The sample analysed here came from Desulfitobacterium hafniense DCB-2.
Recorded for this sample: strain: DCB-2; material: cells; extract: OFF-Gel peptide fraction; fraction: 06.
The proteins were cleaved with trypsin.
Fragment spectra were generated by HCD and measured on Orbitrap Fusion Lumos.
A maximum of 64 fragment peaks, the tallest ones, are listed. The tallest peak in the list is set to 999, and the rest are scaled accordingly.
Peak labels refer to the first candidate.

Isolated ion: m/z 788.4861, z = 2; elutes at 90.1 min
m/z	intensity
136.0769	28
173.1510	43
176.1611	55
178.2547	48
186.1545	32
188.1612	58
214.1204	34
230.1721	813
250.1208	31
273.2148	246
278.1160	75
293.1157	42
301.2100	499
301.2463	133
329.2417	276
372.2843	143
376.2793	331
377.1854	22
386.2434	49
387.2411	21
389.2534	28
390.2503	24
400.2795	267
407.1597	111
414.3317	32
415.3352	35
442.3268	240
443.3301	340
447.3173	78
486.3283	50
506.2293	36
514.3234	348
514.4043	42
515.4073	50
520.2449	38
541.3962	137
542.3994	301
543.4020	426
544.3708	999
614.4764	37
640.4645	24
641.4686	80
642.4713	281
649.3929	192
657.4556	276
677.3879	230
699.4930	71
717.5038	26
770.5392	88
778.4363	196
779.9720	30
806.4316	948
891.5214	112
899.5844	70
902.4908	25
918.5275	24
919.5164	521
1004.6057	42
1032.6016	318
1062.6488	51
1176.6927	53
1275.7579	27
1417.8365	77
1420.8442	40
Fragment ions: 376.2793 y1 +K[TMT6plex], 447.3173 y2 +A, 544.3708 y3 +P, 657.4556 y4 +L, 770.5392 y5 +I, 899.5844 y6 +E, 1062.6488 y7 +Y, 1176.6927 y8 +N, 1275.7579 y9 +V, 301.2100 b1 +[TMT6plex]-A, 400.2795 b2 +V, 514.3234 b3 +N, 677.3879 b4 +Y, 806.4316 b5 +E, 919.5164 b6 +I, 1032.6016 b7 +L, 902.4908 b6-NH3, 273.2148 a1, 372.2843 a2, 486.3283 a3, 649.3929 a4, 778.4363 a5, 891.5214 a6, 1004.6057 a7, 779.9720 precursor-NH3++, 214.1204 internal VN, 250.1208 internal NY-CO, 278.1160 internal NY, 293.1157 internal YE, 377.1854 internal VNY, 407.1597 internal NYE, 506.2293 internal VNYE, 520.2449 internal NYEI, 136.0769 immonium Y, 230.1721 cleaved tag
Likeliest peptide: [TMT6plex]-AVNYEILPAK[TMT6plex] (prob. 99%)
Molecular formula: C68[13C]8H124N14[15N]2O19 | Monoisotopic mass: 1574.9438 Da | Intensity explained: 71% | Bond coverage: 9 of 9 | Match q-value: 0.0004 | Protein match: Abortive phage infection protein C-terminal domain-containing protein (Dhaf_2826, B8FXD1) | Neutral mass: 1574.958 Da | Stretches of unproven order: none